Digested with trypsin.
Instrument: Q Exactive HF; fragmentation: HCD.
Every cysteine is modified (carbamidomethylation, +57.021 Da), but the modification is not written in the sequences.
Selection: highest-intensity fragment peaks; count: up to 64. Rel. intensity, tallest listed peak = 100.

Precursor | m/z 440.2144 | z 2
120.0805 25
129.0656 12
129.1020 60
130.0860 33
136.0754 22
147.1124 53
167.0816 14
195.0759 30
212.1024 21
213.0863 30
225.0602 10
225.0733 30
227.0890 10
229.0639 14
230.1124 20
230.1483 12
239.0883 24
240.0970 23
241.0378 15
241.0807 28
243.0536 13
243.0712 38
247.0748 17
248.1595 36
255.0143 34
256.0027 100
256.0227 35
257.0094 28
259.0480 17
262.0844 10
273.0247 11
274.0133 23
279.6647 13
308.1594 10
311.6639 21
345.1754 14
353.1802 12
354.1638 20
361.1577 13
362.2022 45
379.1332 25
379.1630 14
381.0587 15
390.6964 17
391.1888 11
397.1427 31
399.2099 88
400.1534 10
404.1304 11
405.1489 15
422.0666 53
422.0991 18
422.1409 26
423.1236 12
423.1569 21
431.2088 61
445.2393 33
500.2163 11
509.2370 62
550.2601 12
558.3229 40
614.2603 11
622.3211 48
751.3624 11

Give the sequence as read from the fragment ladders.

Neutral precursor mass: 878.414 Da, from m/z 440.2144 at charge 2+.

y fragments, read from the C-terminus, starting with one water and one proton (19.018):
y1 147.1124: +128.0946 = K
y2 248.1595: +101.0471 = T
y3 362.2022: +114.0427 = N
y4 509.2370: +147.0348 = M(+15.99)
y5 622.3211: +113.0841 = L/I
y6 751.3624: +129.0413 = E
From the final y ion to the whole peptide (MH+): 128.06 = Q

QELM(ox)NTK matches; calculated mass 878.417 Da. The steps do not tell L from I, so the letters chosen there are not shown by the ladders.

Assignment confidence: near certain, 99%
Annotation: 147.11 -> y1 | 248.16 -> y2 | 362.20 -> y3 | 509.24 -> y4 | 622.32 -> y5 | 311.66 -> y5++ | 751.36 -> y6 | 129.10 -> y1-H2O | 130.09 -> y1-NH3 | 230.15 -> y2-H2O | 345.18 -> y3-NH3 | 445.24 -> y4-CH4SO | 558.32 -> y5-CH4SO | 279.66 -> y5-CH4SO++ | 240.10 -> b2-H2O | 241.08 -> b2-NH3 | 353.18 -> b3-H2O | 354.16 -> b3-NH3 | 500.22 -> b4-H2O | 614.26 -> b5-H2O | 230.11 -> a2 | 431.21 -> precursor-H2O++